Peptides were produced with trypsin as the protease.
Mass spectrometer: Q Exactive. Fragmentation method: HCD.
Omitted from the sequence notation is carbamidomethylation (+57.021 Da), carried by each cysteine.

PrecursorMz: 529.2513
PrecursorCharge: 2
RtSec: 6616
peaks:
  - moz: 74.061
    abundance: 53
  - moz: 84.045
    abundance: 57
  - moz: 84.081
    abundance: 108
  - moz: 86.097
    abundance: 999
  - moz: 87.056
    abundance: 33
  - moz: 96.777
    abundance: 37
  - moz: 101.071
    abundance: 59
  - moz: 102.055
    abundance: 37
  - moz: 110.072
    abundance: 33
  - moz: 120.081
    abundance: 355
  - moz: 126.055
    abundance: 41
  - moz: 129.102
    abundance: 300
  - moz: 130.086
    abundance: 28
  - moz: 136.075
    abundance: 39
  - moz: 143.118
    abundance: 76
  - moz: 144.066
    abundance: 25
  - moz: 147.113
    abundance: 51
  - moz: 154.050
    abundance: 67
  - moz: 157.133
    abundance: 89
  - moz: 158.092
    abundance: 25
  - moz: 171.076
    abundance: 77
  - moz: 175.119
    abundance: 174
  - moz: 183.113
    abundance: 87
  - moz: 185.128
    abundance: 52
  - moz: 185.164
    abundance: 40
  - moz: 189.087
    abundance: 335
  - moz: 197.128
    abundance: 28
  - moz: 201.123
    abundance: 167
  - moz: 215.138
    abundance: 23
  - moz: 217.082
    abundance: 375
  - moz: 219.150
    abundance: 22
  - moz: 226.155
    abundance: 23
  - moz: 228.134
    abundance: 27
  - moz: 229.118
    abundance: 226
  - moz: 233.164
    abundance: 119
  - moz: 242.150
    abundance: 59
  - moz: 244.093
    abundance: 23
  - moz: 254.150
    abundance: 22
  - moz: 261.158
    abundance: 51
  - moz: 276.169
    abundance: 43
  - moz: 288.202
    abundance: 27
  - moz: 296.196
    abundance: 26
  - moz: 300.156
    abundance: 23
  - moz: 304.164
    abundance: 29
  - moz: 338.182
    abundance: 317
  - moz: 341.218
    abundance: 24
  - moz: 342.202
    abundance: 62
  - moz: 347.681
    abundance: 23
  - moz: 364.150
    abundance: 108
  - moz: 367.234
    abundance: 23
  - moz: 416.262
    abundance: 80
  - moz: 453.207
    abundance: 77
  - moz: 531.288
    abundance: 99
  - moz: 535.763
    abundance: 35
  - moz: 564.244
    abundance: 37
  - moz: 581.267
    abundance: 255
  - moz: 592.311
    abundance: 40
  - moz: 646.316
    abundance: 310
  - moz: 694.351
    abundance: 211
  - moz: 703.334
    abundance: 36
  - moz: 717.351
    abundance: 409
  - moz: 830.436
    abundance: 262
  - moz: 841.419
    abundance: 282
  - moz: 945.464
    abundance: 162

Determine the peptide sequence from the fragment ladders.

Precursor at m/z 529.2513 and 2+, hence neutral mass 1056.488 Da.

The y ions, taken from the C-terminus, build up from water plus a proton (19.018):
y1 175.119: +156.101 = R
y2 338.182: +163.063 = Y
y3 453.207: +115.025 = D
y4 581.267: +128.060 = Q
y5 694.351: +113.084 = L/I
y6 841.419: +147.068 = F
Remainder from the last y ion to MH+: 216.08 = a gap, perhaps D + T, or E + S

b series from the N-terminal end, starting value H+ (1.007):
b2 217.082: +216.075 = a gap, perhaps D + T, or E + S
b3 364.150: +147.068 = F

Sequence with mass gaps: <gap 216.075>FLQDYR. Each L may be isoleucine.

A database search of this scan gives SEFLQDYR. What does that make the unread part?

Gap 216.075 -> SE (216.075)
Peptide mass: 1056.488 Da (calculated).

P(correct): 0.99
Fragment annotation: 175.119 [y_1 +R]; 338.182 [y_2 +Y]; 453.207 [y_3 +D]; 581.267 [y_4 +Q]; 694.351 [y_5 +L]; 347.681 [y_5(2+)]; 841.419 [y_6 +F]; 217.082 [b_2 +SE]; 364.150 [b_3 +F]; 158.092 [y_1-NH3]; 564.244 [y_4-NH3]; 189.087 [a_2]; 233.164 [internal FL-CO]; 242.150 [internal LQ]; 244.093 [internal QD]; 261.158 [internal FL]; 84.045 [E-H2O immonium]; 86.097 [L/I immonium]; 101.071 [Q immonium]; 102.055 [E immonium]; 120.081 [F immonium]; 136.075 [Y immonium]